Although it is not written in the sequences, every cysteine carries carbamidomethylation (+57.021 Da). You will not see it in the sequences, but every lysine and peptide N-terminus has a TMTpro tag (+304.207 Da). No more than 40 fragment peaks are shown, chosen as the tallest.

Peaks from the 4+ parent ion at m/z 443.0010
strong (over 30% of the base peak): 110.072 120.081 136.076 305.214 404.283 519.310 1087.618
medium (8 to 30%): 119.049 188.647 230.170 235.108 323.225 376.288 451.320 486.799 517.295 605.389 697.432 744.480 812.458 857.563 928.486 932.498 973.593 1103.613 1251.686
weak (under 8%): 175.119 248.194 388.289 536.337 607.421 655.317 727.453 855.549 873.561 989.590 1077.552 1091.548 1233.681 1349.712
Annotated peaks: -
ID: none found

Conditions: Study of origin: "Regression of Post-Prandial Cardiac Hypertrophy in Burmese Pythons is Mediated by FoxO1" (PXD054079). The analysed material came from Python bivittatus. Sample conditions: material: heart ventricle tissue; mixed: pooled feeding timepoints (TMT multiplex). Proteins were subjected to digestion with trypsin. What were the spectra measured on? Q Exactive HF-X. Note that fragments of known charge are reported as if singly charged.